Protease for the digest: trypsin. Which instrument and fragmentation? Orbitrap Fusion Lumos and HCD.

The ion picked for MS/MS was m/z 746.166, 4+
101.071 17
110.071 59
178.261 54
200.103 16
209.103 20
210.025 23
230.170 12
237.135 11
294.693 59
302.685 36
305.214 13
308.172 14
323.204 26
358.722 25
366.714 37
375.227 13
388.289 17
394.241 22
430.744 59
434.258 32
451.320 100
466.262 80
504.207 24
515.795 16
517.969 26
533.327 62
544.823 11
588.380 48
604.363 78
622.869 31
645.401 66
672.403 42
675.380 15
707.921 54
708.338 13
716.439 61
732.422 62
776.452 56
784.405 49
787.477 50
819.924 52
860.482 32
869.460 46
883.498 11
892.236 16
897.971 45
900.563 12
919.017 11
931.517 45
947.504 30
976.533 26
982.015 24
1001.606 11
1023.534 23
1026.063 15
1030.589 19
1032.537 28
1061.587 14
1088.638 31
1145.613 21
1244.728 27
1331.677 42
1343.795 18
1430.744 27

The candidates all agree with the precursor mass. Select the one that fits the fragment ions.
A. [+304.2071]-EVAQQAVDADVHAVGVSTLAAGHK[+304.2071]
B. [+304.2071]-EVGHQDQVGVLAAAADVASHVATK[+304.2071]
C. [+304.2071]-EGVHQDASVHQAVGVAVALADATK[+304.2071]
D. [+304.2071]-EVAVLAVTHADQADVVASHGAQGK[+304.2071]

Choose A, [+304.2071]-EVAQQAVDADVHAVGVSTLAAGHK[+304.2071]. Matched ions (b and y): 40 for A, 3 for B, 2 for C and 4 for D.

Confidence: confident
Fragment ions: 101.071 = imm. Q, 110.071 = imm. H, 200.103 = int(AQ), 209.103 = int(HA), 237.135 = int(VH), 294.693 = y2^2+, 305.214 = tag ion, 308.172 = int(VHA), 323.204 = y3^2+, 358.722 = y4^2+, 394.241 = y5^2+, 434.258 = b1, 451.320 = y1, 517.969 = y13^3+, 533.327 = b2, 544.823 = y8^2+, 588.380 = y2, 604.363 = b3, 622.869 = y10^2+, 645.401 = y3, 672.403 = y11^2+, 707.921 = y12^2+, 716.439 = y4, 732.422 = b4, 776.452 = y13^2+, 784.405 = b12^2+, 787.477 = y5, 819.924 = b13^2+, 860.482 = b5, 869.460 = b14^2+, 883.498 = y15^2+, 897.971 = b15^2+, 900.563 = y6, 919.017 = y16^2+, 931.517 = b6, 947.504 = b16^2+, 976.533 = y17^2+, 982.015 = b17-H2O^2+, 1001.606 = y7, 1026.063 = y18^2+, 1030.589 = b7, 1032.537 = b18-H2O^2+, 1061.587 = y19^2+, 1088.638 = y8, 1145.613 = b8, 1244.728 = y10, 1331.677 = b10, 1343.795 = y11, 1430.744 = b11